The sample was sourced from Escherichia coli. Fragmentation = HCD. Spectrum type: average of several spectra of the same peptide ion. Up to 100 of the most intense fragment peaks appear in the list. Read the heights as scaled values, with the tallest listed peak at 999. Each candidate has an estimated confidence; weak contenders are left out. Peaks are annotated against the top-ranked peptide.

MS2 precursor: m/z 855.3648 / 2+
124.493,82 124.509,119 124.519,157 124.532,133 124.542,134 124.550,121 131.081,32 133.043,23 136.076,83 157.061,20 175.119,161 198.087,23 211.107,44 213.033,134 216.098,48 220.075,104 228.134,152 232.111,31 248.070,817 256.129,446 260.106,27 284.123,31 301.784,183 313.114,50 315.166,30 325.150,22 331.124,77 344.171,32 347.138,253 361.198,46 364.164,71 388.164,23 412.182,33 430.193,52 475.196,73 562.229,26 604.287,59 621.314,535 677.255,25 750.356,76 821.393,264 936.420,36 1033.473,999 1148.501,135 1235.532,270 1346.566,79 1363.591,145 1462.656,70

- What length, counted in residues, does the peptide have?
  14 residues.

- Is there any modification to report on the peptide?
  Yes. To report: carbamidomethylation on C2.

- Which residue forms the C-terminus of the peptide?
  Arginine, i.e. R.

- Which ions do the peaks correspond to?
  imm(C(cam)) = 133.043 | imm(Y) = 136.076 | y1 = 175.119 | QS-H2O internal = 198.087 | QS internal = 216.098 | a2 = 220.075 | VQ internal = 228.134 | C[Carbamidomethyl]V-CO internal = 232.111 | b2 = 248.070 | C[Carbamidomethyl]V internal = 260.106 | PDA internal = 284.123 | QSD-H2O internal = 313.114 | VQS internal = 315.166 | QSD internal = 331.124 | y2-NH3 = 344.171 | b3 = 347.138 | y2 = 361.198 | C[Carbamidomethyl]VQ internal = 388.164 | VQSD internal = 430.193 | b4 = 475.196 | b5 = 562.229 | y4-NH3 = 604.287 | y4 = 621.314 | b6 = 677.255 | y5 = 750.356 | y6 = 821.393 | y7 = 936.420 | y8 = 1033.473 | y9 = 1148.501 | y10 = 1235.532 | y11-NH3 = 1346.566 | y11 = 1363.591 | y12 = 1462.656

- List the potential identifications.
  SC[Carbamidomethyl]VQSDPDAEPYWR [confident]

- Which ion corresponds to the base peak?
  Peak at m/z 1033.473, assigned y8: the last 8 residues (PDAEPYWR), charge 1+.

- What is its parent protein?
  Glucose-1-phosphate adenylyltransferase (glgC, P0A6V1), residues 262 to 275.

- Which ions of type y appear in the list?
  y1, y2, y4, y5, y6, y7, y8, y9, y10, y11 and y12.